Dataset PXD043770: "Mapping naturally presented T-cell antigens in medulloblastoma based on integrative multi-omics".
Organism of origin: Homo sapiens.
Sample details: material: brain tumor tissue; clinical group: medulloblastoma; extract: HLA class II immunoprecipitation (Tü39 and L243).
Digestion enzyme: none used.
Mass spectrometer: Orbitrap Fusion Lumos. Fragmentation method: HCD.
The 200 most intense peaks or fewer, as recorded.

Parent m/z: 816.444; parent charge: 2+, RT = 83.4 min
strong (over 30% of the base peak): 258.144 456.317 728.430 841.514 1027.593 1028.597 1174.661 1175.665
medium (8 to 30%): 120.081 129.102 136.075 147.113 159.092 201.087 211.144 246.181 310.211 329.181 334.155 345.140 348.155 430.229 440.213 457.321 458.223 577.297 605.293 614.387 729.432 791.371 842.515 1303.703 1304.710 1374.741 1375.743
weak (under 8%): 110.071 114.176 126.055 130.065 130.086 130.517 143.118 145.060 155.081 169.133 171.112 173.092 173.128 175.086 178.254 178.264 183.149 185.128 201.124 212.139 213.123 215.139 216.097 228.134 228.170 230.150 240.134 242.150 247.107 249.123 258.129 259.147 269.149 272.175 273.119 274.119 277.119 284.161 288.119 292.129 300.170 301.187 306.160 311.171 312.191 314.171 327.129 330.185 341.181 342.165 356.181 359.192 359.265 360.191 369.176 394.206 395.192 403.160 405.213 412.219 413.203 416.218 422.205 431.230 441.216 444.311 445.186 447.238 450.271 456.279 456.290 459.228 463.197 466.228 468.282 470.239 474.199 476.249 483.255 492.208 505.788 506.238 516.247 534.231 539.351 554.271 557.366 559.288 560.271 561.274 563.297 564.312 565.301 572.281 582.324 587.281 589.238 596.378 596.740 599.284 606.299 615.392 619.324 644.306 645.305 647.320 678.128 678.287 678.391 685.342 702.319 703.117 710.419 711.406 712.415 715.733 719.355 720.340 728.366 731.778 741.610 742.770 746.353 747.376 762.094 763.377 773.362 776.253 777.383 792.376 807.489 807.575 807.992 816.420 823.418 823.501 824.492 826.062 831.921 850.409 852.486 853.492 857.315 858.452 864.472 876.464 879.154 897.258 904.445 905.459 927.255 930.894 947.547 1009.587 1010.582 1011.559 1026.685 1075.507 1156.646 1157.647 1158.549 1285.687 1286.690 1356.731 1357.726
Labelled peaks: 120.081 is immonium F | 129.102 is y1-H2O | 130.086 is y1-NH3 | 143.118 is internal-GI-CO | 145.060 is b2 | 147.113 is y1 | 159.092 is immonium W | 171.112 is internal-GI | 173.092 is internal-AE-CO | 183.149 is internal-PL-CO | 185.128 is internal-IA | 201.087 is internal-AE | 211.144 is internal-PL | 228.134 is internal-IN | 228.170 is y2-H2O | 230.150 is a3 | 240.134 is b3-H2O | 242.150 is internal-GIA | 246.181 is y2 | 249.123 is internal-EF-CO | 258.144 is b3 | 259.147 is b3 isotope | 272.175 is internal-WI-CO | 273.119 is internal-NGT | 277.119 is internal-EF | 300.170 is internal-WI | 301.187 is a4 | 306.160 is internal-FW-CO | 310.211 is internal-PLV | 311.171 is b4-H2O | 312.191 is internal-TPL | 314.171 is internal-IAE | 329.181 is b4 | 330.185 is b4 isotope | 334.155 is internal-FW | 348.155 is internal-AEF | 359.265 is y3 | 430.229 is a5 | 431.230 is a5 isotope | 440.213 is b5-H2O | 441.216 is b5-H2O isotope | 445.186 is internal-EFW-H2O | 447.238 is internal-FWI | 456.317 is y4 | 457.321 is y4 isotope | 458.223 is b5 | 459.228 is b5 isotope | 463.197 is internal-EFW | 505.788 is y9-NH3^2+ | 534.231 is internal-AEFW | 539.351 is y5-H2O | 557.366 is y5 | 577.297 is a6 | 587.281 is b6-H2O | 596.378 is y6-H2O | 605.293 is b6 | 606.299 is b6 isotope | 614.387 is y6 | 615.392 is y6 isotope | 710.419 is y7-H2O | 711.406 is y7-NH3 | 712.415 is y7-NH3 isotope | 728.430 is y7 | 729.432 is y7 isotope | 763.377 is a7 | 773.362 is b7-H2O | 791.371 is b7 | 792.376 is b7 isotope | 823.501 is y8-H2O | 824.492 is y8-NH3 | 841.514 is y8 | 842.515 is y8 isotope | 1009.587 is y9-H2O | 1027.593 is y9 | 1028.597 is y9 isotope | 1156.646 is y10-H2O | 1158.549 is b11-H2O | 1174.661 is y10 | 1175.665 is y10 isotope | 1285.687 is y11-H2O | 1286.690 is y11-H2O isotope | 1303.703 is y11 | 1304.710 is y11 isotope | 1356.731 is y12-H2O | 1357.726 is y12-H2O isotope | 1374.741 is y12 | 1375.743 is y12 isotope
Candidate: SGIAEFWINGTPLVK, confident
Modified residues: none | Formula: C77H118N18O21 | Monoisotopic mass: 1630.8719 Da | Intensity explained: 80% | Cleavages seen: 13 of 14 | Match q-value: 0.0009 | From protein: Serum amyloid P-component (APCS, P02743) | Residues: 121-135 | Order taken from the database: S1-G2